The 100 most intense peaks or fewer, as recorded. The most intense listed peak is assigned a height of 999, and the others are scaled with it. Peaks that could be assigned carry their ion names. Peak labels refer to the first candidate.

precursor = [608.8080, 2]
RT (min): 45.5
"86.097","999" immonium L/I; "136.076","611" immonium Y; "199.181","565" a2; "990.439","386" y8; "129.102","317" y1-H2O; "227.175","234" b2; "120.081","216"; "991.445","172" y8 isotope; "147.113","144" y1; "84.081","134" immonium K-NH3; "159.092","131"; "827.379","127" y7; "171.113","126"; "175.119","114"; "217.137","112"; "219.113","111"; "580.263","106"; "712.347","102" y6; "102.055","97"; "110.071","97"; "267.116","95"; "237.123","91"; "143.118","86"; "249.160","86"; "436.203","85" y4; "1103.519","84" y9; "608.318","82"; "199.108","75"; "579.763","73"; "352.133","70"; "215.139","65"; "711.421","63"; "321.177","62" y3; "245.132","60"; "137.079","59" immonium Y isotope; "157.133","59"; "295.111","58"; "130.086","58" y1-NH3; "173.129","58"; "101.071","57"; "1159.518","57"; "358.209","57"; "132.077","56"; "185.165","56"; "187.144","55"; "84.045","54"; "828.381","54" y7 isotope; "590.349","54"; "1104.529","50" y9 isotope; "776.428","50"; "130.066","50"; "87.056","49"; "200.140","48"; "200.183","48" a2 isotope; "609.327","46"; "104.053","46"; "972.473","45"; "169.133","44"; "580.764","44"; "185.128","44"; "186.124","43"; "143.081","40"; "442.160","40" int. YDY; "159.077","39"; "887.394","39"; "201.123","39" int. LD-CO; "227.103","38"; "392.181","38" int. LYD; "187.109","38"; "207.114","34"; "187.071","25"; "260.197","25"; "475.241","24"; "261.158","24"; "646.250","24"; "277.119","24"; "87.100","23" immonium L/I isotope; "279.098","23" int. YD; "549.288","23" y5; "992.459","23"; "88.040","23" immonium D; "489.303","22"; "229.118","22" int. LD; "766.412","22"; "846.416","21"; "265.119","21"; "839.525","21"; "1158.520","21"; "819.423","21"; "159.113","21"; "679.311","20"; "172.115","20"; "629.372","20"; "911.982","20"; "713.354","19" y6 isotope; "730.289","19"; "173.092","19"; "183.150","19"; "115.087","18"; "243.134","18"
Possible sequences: {"ILYDYLDSSK": "99%"}
Calculated mass: 1215.6023 Da
Residues whose order the peaks leave open: none

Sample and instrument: Proteins were proteolysed with trypsin.